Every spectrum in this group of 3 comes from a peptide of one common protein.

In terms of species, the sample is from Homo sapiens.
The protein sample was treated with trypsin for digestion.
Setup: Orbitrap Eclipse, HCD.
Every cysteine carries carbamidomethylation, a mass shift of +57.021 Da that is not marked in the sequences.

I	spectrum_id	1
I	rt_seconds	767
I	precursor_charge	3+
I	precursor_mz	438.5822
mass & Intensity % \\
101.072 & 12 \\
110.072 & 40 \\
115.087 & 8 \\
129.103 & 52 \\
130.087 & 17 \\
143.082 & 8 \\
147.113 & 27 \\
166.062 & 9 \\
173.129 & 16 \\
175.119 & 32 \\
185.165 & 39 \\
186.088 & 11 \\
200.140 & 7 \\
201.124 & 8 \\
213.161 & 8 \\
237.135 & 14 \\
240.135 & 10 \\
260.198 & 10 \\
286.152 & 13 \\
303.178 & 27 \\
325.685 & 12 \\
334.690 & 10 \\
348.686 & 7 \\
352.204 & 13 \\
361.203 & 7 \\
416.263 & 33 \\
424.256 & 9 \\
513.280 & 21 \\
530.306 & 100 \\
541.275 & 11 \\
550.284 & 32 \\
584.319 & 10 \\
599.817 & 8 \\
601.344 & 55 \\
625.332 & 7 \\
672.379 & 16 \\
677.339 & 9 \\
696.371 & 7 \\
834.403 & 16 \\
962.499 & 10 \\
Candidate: QKALSNAANLQR
Confidence in the match: 0.99
Ions assigned: 101.072: a1, 115.087: internal AA-CO, 143.082: internal AA, 173.129: internal LS-CO, 175.119: y1, 186.088: internal NA, 200.140: internal KA, 201.124: internal LS, 240.135: b2-NH3, 286.152: y2-NH3, 303.178: y2, 348.686: b7-NH3^2+, 416.263: y3, 424.256: b4-NH3, 513.280: y4-NH3, 530.306: y4, 584.319: y5-NH3, 601.344: y5, 625.332: b6-NH3, 672.379: y6, 696.371: b7-NH3

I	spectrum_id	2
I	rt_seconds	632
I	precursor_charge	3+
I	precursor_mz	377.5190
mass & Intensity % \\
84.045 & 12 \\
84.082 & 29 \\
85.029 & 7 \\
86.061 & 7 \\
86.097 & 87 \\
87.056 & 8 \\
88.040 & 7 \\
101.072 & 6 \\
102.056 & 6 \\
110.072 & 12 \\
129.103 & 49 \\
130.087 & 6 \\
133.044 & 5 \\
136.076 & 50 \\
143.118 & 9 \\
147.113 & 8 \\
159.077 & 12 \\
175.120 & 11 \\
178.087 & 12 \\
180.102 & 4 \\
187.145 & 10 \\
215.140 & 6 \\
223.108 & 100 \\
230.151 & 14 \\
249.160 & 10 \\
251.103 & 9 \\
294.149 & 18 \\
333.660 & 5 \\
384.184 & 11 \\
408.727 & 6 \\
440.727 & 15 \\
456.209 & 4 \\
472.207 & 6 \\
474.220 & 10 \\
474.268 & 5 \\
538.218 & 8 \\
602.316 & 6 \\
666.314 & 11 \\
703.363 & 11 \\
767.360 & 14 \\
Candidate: SYITKEDM(ox)K
Confidence in the match: 0.99
Ions assigned: 84.045: imm(E-H2O), 84.082: imm(K-NH3), 86.097: imm(L/I), 88.040: imm(D), 102.056: imm(E), 129.103: y1-H2O, 130.087: y1-NH3, 136.076: imm(Y), 147.113: y1, 187.145: internal IT-CO, 215.140: internal IT, 223.108: a2, 230.151: y2-CH4SO, 251.103: b2, 294.149: y2, 333.660: y5^2+, 384.184: y6^2+, 408.727: y7-CH4SO^2+, 440.727: y7^2+, 474.220: y4-CH4SO, 538.218: y4, 602.316: y5-CH4SO, 666.314: y5, 703.363: y6-CH4SO, 767.360: y6

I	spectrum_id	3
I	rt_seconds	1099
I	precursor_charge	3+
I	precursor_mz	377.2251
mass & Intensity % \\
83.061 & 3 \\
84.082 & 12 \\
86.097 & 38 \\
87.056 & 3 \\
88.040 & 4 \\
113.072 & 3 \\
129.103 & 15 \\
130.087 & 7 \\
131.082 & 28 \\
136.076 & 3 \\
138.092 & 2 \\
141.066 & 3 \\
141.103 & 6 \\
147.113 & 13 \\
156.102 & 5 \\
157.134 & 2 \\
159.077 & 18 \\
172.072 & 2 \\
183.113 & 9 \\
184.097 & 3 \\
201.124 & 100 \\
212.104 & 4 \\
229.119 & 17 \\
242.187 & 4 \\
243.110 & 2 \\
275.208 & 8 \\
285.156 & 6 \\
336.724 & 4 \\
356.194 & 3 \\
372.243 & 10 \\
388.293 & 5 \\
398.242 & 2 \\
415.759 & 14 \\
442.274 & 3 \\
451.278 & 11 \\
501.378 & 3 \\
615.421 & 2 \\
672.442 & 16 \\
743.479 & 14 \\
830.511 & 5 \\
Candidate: DLASAGNLLKK
Confidence in the match: 0.99
Ions assigned: 84.082: imm(K-NH3), 86.097: imm(L/I), 87.056: imm(N), 88.040: a1, 129.103: y1-H2O, 130.087: y1-NH3, 131.082: internal AS-CO, 141.066: internal AS-H2O, 147.113: y1, 159.077: internal AS, 172.072: internal GN, 201.124: a2, 229.119: b2, 242.187: internal LK, 243.110: internal AGN, 275.208: y2, 285.156: internal GNL, 336.724: y6^2+, 356.194: internal AGNL, 372.243: y7^2+, 388.293: y3, 398.242: internal GNLL, 415.759: y8^2+, 442.274: y9-H2O^2+, 451.278: y9^2+, 501.378: y4, 615.421: y5, 672.442: y6, 743.479: y7, 830.511: y8

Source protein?
Spectrin alpha chain, erythrocytic 1 (SPTA1, P02549).